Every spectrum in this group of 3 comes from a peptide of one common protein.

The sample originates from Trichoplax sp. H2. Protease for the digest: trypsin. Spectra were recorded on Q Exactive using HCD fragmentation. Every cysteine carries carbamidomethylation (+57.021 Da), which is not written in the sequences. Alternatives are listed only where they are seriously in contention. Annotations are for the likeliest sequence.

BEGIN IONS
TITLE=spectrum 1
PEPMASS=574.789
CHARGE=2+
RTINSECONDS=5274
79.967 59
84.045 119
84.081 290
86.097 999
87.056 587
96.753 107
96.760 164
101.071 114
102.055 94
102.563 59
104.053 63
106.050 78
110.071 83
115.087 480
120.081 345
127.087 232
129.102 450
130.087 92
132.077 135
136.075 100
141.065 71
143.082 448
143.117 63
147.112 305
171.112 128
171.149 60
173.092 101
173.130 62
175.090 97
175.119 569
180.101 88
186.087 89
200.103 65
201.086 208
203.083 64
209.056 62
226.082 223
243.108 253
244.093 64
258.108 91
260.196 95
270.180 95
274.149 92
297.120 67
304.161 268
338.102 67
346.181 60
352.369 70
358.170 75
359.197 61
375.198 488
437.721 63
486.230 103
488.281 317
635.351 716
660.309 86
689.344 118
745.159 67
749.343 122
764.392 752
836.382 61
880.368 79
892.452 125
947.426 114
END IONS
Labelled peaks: 84.045 -> imm. E-H2O, 86.097 -> imm. L/I, 87.056 -> imm. N, 101.071 -> imm. Q, 102.055 -> imm. E, 115.087 -> a2, 120.081 -> imm. F, 143.082 -> b2, 173.092 -> AE-CO internal, 175.119 -> y1, 186.087 -> AN internal, 201.086 -> AE internal, 243.108 -> NQ internal, 258.108 -> QE internal, 304.161 -> y2, 358.170 -> y3-NH3, 375.198 -> y3, 437.721 -> y7-H2O^2+, 488.281 -> y4, 635.351 -> y5, 764.392 -> y6, 892.452 -> y7
ID: AANQEFLAER (prob. 99%)

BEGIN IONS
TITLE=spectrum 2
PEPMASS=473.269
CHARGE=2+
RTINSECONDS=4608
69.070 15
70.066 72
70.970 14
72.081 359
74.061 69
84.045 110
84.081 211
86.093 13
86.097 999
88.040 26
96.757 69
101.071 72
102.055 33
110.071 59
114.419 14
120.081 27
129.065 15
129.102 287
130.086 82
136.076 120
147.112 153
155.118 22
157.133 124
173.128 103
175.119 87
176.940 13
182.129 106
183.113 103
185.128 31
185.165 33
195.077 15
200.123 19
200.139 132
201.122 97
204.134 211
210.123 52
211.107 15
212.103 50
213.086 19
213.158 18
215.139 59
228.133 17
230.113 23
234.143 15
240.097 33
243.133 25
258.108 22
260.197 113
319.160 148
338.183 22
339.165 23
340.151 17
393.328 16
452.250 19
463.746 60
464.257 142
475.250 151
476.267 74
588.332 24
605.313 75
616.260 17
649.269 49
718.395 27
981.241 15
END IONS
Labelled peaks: 72.081 -> imm. V, 84.045 -> imm. E-H2O, 84.081 -> imm. K-NH3, 86.097 -> imm. L/I, 101.071 -> a1, 102.055 -> imm. E, 129.102 -> y1-H2O, 130.086 -> y1-NH3, 147.112 -> y1, 185.165 -> VI-CO internal, 200.139 -> a2, 210.123 -> b2-H2O, 211.107 -> b2-NH3, 213.158 -> VI internal, 215.139 -> IE-CO internal, 228.133 -> b2, 243.133 -> IE internal, 260.197 -> y2, 452.250 -> b4-H2O, 464.257 -> parent-H2O^2+, 476.267 -> y4, 605.313 -> y5, 718.395 -> y6
ID: QVIESELK (prob. 90%)

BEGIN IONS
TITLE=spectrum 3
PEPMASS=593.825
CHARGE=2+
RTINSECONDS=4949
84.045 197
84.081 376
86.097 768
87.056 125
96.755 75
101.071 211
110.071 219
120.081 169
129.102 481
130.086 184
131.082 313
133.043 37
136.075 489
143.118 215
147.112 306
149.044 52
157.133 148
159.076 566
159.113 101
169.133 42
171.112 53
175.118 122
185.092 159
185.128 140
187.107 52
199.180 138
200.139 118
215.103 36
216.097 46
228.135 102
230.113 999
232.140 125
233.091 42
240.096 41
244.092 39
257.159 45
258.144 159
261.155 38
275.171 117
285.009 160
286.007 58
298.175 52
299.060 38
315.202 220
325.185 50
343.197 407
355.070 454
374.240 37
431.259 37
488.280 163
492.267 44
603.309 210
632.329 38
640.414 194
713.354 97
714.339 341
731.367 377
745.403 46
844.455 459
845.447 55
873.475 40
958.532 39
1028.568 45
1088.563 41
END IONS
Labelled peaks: 84.045 -> imm. Q-NH3, 84.081 -> imm. K-NH3, 86.097 -> imm. L/I, 101.071 -> imm. Q, 129.102 -> y1-H2O, 130.086 -> y1-NH3, 131.082 -> a2, 147.112 -> y1, 157.133 -> AL-CO internal, 159.076 -> b2, 185.128 -> AL internal, 200.139 -> VQ-CO internal, 216.097 -> QD-CO internal, 228.135 -> VQ internal, 230.113 -> b3, 244.092 -> QD internal, 257.159 -> y2-H2O, 258.144 -> y2-NH3, 275.171 -> y2, 315.202 -> a4, 325.185 -> b4-H2O, 343.197 -> b4, 374.240 -> y3, 431.259 -> y4, 488.280 -> y5, 603.309 -> y6, 713.354 -> y7-H2O, 714.339 -> y7-NH3, 731.367 -> y7, 844.455 -> y8, 1028.568 -> y10
ID: SAALIQDGGVQK (prob. 99%)

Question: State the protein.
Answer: BRO1 domain-containing protein (TRIADDRAFT_38299, B3S8N5, Trichoplax adhaerens).

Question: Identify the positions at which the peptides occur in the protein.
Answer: SAALIQDGGVQK (420-431), QVIESELK (566-573), AANQEFLAER (630-639).

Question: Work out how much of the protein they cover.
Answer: That is 30 of 849 residues, so 4%.